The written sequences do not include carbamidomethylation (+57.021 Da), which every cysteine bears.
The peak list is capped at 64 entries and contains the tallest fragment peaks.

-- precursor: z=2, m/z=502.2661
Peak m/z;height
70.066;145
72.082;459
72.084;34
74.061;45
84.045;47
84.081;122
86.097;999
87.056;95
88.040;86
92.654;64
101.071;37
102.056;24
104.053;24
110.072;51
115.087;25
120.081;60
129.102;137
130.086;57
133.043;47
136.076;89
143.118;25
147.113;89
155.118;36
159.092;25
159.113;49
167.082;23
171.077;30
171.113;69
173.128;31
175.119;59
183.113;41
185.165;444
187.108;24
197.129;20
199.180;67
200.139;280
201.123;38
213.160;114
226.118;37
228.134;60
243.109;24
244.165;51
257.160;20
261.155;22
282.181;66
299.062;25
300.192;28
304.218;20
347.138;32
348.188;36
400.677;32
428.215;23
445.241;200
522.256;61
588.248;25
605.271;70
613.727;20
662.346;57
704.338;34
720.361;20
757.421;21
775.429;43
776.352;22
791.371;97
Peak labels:
ion	m/z
y1	147.113
y2	261.155
y3	348.188
y4	445.241
y5	605.271
y6	704.338
y7	791.371
b2	213.160
b3	300.192
y1-H2O	129.102
y1-NH3	130.086
y4-NH3	428.215
y5-NH3	588.248
b3-H2O	282.181
a2	185.165
internal-SV-CO	159.113
internal-LS-CO	173.128
internal-LS-H2O	183.113
internal-SV	187.108
internal-LS	201.123
internal-SVC	347.138
imm. P	70.066
imm. V	72.082
imm. K-NH3	84.081
imm. L/I	86.097
imm. N	87.056
imm. C(cam)	133.043
Call: VLSVCPSNK (0.99)
Formula: C42H74N12O14S
Calculated mass: 1002.5168 Da
Protein: Junction plakoglobin (JUP, A0A671VSV9)
Location: 346-354
Species: Sparus aurata
Measured neutral mass: 1002.518 Da
Order not shown by the fragments: V1-L2

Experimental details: Taxonomy: Sparus aurata. Sample details: material: skin mucus; treatment: hypoxia. Protein cleavage by trypsin. The mass spectrometer was Q Exactive.